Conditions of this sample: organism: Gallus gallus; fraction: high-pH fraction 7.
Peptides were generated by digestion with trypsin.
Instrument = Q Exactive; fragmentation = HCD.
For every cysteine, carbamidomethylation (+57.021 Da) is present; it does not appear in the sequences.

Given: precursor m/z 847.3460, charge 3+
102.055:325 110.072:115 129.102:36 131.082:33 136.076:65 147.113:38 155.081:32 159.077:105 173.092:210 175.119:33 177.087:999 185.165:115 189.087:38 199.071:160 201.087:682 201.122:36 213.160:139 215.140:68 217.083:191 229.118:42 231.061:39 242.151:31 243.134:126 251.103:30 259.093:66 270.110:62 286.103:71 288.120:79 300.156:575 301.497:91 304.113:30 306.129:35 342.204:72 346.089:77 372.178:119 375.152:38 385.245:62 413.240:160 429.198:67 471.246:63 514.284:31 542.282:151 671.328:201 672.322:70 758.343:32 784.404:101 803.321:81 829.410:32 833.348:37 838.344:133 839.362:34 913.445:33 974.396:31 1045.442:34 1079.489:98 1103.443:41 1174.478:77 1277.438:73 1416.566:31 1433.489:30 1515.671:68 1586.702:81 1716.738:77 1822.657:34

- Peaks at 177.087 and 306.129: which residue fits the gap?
  It works out to 129.042, which fits glutamate (E) (residue mass 129.043).

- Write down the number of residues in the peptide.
  Length: 23 residues.

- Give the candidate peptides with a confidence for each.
  AEVLEEIEDSRDEAEDDDSSESA
How sure: 99%
Runners-up: none

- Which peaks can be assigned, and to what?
  y2 177.087; b2 201.087; b3 300.156; E immonium 102.055; a2 173.092; b6 671.328; SE internal 217.083; b4 413.240; SE-H2O internal 199.071; b5 542.282; VL internal 213.160; LE internal 243.134; LEE internal 372.178; VL-CO internal 185.165; y2-H2O 159.077; b7 784.404; b14 1586.702; y3-H2O 288.120; DDD internal 346.089; EVL internal 342.204; SSE-H2O internal 286.103; b13 1515.671; LE-CO internal 215.140; EE internal 259.093; EVLE internal 471.246; a4 385.245; EV internal 229.118; DD internal 231.061; y4-H2O 375.152; SE-CO internal 189.087; EV-CO internal 201.122; y3 306.129; b8 913.445; b13++ 758.343; a5 514.284; SSE internal 304.113

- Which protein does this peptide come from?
  Serine/threonine-protein kinase 10 (STK10, F1NBT0, Gallus gallus), residues 312 to 334.